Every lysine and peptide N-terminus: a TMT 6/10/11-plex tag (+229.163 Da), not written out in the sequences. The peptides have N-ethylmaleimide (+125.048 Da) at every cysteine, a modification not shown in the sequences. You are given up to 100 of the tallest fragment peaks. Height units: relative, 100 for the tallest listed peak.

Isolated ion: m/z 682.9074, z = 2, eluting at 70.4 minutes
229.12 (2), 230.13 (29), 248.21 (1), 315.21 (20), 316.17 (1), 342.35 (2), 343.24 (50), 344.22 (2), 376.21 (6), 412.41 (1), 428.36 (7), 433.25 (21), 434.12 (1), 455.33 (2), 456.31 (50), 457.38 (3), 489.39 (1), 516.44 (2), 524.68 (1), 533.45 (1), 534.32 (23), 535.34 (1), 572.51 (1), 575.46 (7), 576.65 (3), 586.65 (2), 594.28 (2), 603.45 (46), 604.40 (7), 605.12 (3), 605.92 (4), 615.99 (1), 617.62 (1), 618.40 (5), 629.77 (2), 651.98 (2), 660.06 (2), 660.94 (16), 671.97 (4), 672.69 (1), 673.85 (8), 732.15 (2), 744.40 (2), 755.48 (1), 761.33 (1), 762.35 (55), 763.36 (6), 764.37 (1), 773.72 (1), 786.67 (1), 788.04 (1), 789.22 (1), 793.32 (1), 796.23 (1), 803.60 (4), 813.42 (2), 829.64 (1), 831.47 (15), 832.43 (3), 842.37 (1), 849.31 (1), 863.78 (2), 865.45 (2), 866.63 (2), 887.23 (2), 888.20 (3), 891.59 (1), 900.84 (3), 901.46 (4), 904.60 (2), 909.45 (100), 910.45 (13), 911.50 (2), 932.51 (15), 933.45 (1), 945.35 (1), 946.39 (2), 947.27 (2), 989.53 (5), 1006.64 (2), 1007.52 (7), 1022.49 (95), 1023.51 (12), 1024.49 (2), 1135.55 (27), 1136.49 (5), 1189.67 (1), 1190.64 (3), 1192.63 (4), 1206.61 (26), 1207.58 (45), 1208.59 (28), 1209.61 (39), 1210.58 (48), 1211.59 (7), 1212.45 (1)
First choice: LLFCTGK 0.50 / LIFCTGK 0.50
Mass alone cannot separate the I and L versions.
Marked peaks (top candidate):
a1 315.21
b1 343.24
y1 376.21
a2 428.36
y2 433.25
y2+i 434.12
b2 456.31
b2+i 457.38
y3 534.32
y3+i 535.34
a3 575.46
b3 603.45
b3+i 604.40
prec-18^2 673.85
y4 762.35
y4+i 763.36
b4 831.47
b4+i 832.43
y5 909.45
y5+i 910.45
b5 932.51
b5+i 933.45
b6 989.53
y6 1022.49
y6+i 1023.51

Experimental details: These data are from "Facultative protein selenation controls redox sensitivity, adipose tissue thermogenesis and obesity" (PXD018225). Species: Mus musculus. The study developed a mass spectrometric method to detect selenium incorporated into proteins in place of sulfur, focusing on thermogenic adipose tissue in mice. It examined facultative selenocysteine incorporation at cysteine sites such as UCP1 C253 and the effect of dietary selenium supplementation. Peptides were generated by digestion with trypsin. Instrument and fragmentation method: LTQ Orbitrap Velos, CID. MS2 resolution: low (0.5 m/z tolerance).